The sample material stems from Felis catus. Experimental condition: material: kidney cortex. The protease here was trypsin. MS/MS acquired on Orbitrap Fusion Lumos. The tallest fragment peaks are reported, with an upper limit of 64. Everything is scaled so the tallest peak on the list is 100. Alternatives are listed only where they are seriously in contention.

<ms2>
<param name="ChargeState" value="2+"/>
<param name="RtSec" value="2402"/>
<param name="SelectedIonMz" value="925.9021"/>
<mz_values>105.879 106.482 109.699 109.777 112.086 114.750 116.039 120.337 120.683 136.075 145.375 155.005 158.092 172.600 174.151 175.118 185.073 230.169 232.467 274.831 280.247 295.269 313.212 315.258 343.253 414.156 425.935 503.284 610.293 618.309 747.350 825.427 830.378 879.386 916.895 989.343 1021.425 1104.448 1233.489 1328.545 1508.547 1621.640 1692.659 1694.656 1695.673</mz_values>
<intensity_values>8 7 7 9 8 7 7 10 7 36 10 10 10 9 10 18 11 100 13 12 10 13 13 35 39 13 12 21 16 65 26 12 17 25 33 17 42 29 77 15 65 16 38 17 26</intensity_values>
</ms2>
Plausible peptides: {"(tmt)-IC(cam)DEC(cam)NYGSYQGR": "99%"}
Calculated monoisotopic mass: 1849.7926 Da
Bond coverage: 8 of 12
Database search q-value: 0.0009
From protein: PHD finger protein 5A (PHF5A, A0ABI8AG18)
Position in protein: 45-57
Protein's organism: Felis catus
Observed mass: 1849.790 Da
Residues the ladder does not order: C5-N6, Y7-G8, Y10-G12
Ions assigned: 230.169 tag ion | 1233.489 y10 | 1508.547 y12 | 618.309 b3 | 1021.425 b6 | 343.253 b1 | 136.075 imm(Y) | 315.258 a1 | 916.895 precursor-H2O++ | 1104.448 y9 | 747.350 b4 | 503.284 b2 | 175.118 y1 | 830.378 y7 | 610.293 y5 | 1328.545 b9 | 158.092 y1-NH3 | 112.086 imm(R-NH3)